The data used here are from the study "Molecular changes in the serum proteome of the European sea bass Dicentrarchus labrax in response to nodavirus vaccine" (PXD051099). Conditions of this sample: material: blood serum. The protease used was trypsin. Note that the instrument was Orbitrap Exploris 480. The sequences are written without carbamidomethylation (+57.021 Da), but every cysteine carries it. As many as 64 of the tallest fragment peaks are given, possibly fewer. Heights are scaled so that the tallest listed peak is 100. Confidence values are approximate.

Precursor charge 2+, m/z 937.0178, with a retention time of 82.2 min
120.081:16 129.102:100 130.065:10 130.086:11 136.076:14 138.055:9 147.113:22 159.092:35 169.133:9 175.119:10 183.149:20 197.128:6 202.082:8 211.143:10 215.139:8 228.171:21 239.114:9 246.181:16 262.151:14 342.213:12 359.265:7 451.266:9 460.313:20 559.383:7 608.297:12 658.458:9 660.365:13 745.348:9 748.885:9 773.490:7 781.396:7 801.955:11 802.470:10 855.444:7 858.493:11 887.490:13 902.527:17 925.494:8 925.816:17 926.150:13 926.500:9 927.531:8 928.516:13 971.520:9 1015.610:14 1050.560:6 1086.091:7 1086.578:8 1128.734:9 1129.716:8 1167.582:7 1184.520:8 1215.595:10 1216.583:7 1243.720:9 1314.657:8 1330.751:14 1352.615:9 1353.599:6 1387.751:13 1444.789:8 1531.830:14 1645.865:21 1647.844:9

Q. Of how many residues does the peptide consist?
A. It contains 17 residues.

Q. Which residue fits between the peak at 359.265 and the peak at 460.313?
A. The peaks are 101.048 apart, matching threonine (T) with residue mass 101.048.

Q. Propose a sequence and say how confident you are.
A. VKNSNSDLIEDVVTLVK
Conf.: firm

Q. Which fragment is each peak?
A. 147.113 [y1+] | 246.181 [y2+] | 359.265 [y3+] | 460.313 [y4+] | 559.383 [y5+] | 658.458 [y6+] | 773.490 [y7+] | 902.527 [y8+] | 1015.610 [y9+] | 1243.720 [y11+] | 1330.751 [y12+] | 1444.789 [y13+] | 1531.830 [y14+] | 1645.865 [y15+] | 887.490 [y16++] | 228.171 [b2+] | 342.213 [b3+] | 745.348 [b7+] | 971.520 [b9+] | 1215.595 [b11+] | 608.297 [b11++] | 1314.657 [b12+] | 129.102 [y1-H2O+] | 130.086 [y1-NH3+] | 211.143 [b2-NH3+] | 748.885 [b14-H2O++] | 855.444 [b16-NH3++] | 928.516 [precursor-NH3++] | 197.128 [int(TL-H2O)] | 202.082 [int(NS)] | 215.139 [int(TL)]

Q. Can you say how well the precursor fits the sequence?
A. The theoretical m/z is 937.0175, which gives an error of +0.3 ppm.

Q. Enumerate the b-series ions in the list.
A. b2, b3, b7, b9, b11 and b12.

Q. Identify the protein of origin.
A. MACPF domain-containing protein (A0A8C4EN75), residues 367 to 383.

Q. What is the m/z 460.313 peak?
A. mz=460.313; ion=y4+; description=the last 4 residues (TLVK), charge 1+